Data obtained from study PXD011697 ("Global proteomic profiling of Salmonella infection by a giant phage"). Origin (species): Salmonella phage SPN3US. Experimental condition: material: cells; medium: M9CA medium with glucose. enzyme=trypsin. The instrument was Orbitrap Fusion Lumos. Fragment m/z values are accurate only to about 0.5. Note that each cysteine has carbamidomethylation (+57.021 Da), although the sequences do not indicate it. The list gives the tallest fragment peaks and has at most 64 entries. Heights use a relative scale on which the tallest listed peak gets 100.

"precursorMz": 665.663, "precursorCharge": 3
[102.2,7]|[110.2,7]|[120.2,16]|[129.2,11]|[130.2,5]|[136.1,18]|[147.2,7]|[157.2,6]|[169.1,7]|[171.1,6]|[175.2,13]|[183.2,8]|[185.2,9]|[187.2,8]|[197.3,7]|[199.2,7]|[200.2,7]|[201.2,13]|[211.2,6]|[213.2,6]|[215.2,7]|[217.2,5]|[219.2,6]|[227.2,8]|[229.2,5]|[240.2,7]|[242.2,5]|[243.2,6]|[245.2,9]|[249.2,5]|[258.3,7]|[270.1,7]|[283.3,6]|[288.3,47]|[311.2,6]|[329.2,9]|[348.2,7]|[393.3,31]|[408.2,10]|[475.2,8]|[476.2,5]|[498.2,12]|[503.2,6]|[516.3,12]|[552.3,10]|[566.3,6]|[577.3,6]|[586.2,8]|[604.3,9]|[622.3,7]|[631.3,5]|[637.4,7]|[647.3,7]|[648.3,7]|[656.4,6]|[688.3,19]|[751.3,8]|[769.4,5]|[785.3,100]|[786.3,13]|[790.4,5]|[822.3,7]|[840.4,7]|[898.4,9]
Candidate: EDYLTFAEQLPGDLDIR [confident]
Mods: none
Formula: C89H135N21O31
Bonds covered: 12 of 16
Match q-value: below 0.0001
Fragment ions: y1 175.2, y2 288.3, y4 516.3, y5 631.3, y6 688.3, y7 785.3, y7 2+ 393.3, y8 898.4, b2 245.2, b3 408.2, b5 622.3, b6 769.4, b7 840.4, y1-H2O 157.2, y4-H2O 498.2, b4-H2O 503.2, b5-H2O 604.3, b6-H2O 751.3, b7-H2O 822.3, a2 217.2, imm(F) 120.2, imm(Y) 136.1, y7 13C 786.3